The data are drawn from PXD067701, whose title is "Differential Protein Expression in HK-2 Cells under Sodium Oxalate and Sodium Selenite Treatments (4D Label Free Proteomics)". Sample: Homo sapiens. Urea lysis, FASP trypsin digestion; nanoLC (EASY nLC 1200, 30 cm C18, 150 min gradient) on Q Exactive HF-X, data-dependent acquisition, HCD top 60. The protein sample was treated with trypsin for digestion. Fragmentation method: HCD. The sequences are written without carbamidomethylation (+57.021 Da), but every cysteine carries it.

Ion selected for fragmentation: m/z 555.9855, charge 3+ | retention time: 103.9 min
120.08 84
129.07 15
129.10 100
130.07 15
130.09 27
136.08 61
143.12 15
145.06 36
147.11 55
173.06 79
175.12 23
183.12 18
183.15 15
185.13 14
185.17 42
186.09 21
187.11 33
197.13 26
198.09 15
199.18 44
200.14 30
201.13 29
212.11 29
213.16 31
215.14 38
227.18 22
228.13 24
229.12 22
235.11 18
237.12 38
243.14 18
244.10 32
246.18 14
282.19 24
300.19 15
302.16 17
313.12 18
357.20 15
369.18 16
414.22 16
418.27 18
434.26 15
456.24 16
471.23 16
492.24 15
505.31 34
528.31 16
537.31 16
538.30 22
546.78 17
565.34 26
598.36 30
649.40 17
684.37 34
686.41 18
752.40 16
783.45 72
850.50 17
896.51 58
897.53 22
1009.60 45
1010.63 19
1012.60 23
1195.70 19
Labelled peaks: y1 +K (147.11); y4 +ALS (418.27); y6 +EH (684.37); y7 +V (783.45); y8 +L (896.51); y9 +L (1009.60); y9²⁺ (505.31); y11 +SV (1195.70); y11²⁺ (598.36); b2 +DG (173.06); b3 +A (244.10); b5 +NL (471.23); y1-H2O (129.10); y1-NH3 (130.09); y4-NH3²⁺ (201.13); y5-H2O (537.31); y5-NH3 (538.30); b8-H2O (752.40); a2 (145.06)
Sequence: DGANLSVLLVEHALSK
Match confidence: firm
Modified residues: none
Calculated monoisotopic mass: 1664.9097 Da
Precursor error: +14.9 ppm
Organism: Homo sapiens
Specificity: one end was not made by the enzyme
Order not fixed by the main ion series: D1-G2, N4-L5, S6-V7, E11-H12, A13-S15